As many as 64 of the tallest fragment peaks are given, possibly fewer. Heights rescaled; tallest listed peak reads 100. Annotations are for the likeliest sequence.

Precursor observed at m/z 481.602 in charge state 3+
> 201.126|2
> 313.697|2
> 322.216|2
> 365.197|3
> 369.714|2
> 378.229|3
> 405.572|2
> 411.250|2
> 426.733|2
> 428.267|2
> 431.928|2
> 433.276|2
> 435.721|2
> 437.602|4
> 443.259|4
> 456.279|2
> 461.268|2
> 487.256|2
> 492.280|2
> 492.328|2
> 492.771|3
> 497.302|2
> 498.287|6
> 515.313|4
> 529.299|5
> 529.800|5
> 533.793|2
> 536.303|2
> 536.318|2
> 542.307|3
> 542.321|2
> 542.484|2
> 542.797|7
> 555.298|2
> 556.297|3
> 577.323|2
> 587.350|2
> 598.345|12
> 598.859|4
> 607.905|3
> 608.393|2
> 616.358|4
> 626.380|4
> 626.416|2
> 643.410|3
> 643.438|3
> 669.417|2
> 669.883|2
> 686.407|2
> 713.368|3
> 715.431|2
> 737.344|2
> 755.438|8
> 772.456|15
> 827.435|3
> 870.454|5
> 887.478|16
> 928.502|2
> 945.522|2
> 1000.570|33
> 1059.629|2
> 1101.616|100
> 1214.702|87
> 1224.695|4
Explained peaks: a2 (201.126); y5-NH3++ (313.697); y10+++ (405.572); y3-NH3 (411.250); b4 (443.259); y8-NH3++ (492.280); y4-H2O (497.302); y4-NH3 (498.287); y4 (515.313); y9-H2O++ (542.307); y9-NH3++ (542.797); y10-H2O++ (598.859); y5-NH3 (626.380); y5 (643.410); y6-NH3 (755.438); y6 (772.456); y7-NH3 (870.454); y7 (887.478); b8 (928.502); y8 (1000.570); y9 (1101.616); y10 (1214.702)
Leading candidate: DLLTLDEKSPRR (confident)
Mods: none
Intensity explained: 74%
Backbone bonds with an ion: 7 of 11

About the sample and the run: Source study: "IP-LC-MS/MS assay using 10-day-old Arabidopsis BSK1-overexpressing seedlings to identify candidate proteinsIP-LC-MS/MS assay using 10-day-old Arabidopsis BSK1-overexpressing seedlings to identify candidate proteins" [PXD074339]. The sample was sourced from Arabidopsis thaliana. Cleavage enzyme: trypsin. The instrument in this experiment was timsTOF Pro; ions were fragmented by CID.